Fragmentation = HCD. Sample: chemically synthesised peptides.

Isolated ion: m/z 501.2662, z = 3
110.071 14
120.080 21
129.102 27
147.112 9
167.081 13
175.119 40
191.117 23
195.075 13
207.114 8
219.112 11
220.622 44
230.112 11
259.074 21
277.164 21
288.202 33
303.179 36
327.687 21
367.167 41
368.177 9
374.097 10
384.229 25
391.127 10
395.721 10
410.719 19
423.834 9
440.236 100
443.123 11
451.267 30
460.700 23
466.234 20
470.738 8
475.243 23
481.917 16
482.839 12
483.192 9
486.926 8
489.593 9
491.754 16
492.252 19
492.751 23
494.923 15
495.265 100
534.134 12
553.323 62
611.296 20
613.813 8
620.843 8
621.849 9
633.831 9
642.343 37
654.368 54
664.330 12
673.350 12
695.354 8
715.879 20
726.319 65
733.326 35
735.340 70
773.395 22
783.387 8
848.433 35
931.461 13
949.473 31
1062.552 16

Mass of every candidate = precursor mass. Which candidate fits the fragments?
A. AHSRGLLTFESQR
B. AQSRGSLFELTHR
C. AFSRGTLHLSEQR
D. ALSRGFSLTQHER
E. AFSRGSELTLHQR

Best fit: E
Totals of matched b and y ions: 4 for A, 4 for B, 6 for C, 3 for D and 18 for E.

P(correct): 0.99
Fragment ions: 175.119 = y1, 303.179 = y2, 440.236 = y3, 220.622 = y3^2, 553.323 = y4, 277.164 = y4^2, 654.368 = y5, 327.687 = y5^2, 384.229 = y6^2, 642.343 = y11^2, 715.879 = y12^2, 219.112 = b2, 735.340 = b7, 368.177 = b7^2, 848.433 = b8, 949.473 = b9, 475.243 = b9^2, 1062.552 = b10, 633.831 = y11-NH3^2, 931.461 = b9-H2O, 466.234 = b9-H2O^2, 191.117 = a2, 495.265 = p-H2O^3, 110.071 = imm. H, 120.080 = imm. F